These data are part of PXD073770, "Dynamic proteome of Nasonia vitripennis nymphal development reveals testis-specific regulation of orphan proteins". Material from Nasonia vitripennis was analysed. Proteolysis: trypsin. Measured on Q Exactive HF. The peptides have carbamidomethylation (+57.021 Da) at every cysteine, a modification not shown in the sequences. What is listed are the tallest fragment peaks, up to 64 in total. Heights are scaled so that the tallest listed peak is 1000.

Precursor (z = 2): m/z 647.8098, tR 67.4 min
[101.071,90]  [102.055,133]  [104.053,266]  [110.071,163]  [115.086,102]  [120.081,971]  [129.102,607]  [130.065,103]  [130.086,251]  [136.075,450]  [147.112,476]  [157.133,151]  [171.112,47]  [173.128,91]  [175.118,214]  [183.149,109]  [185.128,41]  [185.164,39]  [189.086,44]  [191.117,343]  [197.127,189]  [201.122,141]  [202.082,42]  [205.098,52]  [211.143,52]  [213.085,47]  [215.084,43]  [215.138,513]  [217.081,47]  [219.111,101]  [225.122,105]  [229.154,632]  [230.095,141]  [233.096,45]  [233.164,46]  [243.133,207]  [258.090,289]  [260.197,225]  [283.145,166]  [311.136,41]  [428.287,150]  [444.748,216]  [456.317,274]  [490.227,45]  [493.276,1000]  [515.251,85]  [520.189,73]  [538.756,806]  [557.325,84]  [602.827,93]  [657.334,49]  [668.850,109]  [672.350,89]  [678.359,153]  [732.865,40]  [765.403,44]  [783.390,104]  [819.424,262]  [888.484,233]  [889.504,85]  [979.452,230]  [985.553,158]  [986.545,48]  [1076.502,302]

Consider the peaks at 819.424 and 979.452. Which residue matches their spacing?
The two peaks differ by 160.028; this matches cysteine (C) with carbamidomethylation, residue mass 160.031.

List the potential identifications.
  AFPCFDEPALK	0.99

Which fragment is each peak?
Imm-E = 102.055, Imm-F = 120.081, y(1)-H2O = 129.102, y(1)-NH3 = 130.086, y(1) = 147.112, a(2) = 191.117, b(2) = 219.111, y(2) = 260.197, y(4) = 428.287, y(8)(2+) = 490.227, y(9)(2+) = 538.756, y(5) = 557.325, y(6) = 672.350, y(7) = 819.424, y(8) = 979.452, y(9) = 1076.502

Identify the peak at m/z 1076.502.
The peak at m/z 1076.502 comes from y(9), that is, the last 9 residues (PCFDEPALK), charge 1+.

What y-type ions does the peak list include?
y1, y2, y4, y5, y6, y7, y8 and y9.

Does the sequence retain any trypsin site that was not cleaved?
Zero missed sites.